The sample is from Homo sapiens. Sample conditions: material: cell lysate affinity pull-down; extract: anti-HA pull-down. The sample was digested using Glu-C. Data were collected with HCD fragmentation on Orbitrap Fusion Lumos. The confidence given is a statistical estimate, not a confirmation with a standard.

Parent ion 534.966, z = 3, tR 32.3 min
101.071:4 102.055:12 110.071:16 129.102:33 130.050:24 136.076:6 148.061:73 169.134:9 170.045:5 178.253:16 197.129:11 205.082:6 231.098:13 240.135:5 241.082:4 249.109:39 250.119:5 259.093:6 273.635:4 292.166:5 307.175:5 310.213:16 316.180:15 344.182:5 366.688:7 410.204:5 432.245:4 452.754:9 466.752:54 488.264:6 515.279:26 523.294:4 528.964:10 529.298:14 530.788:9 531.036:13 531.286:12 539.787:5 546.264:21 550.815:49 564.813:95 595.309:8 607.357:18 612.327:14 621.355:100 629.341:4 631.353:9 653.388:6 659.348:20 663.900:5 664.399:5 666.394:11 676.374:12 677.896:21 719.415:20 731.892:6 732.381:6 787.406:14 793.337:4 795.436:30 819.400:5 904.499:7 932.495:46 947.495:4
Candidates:
- LRVAPEEHPVLLTE (almost certain)
Modifications: none; Bond coverage: 8 of 13; Measured neutral mass: 1601.876 Da
Assigned peaks: 621.355 b11^2; 564.813 b10^2; 148.061 y1; 466.752 b8^2; 932.495 b8; 249.109 y2; 795.436 b7; 515.279 b9^2; 130.050 y1-H2O; 677.896 b12^2; 719.415 b13-H2O^2; 110.071 immonium H; 310.213 internal PVL; 529.298 precursor-H2O^3 iso1; 231.098 y2-H2O; 102.055 immonium E; 197.129 internal PV; 666.394 b6; 528.964 precursor-H2O^3; 169.134 internal PV-CO; 904.499 a8; 259.093 internal EE; 653.388 y6-H2O; 344.182 y3-H2O; 241.082 internal EE-H2O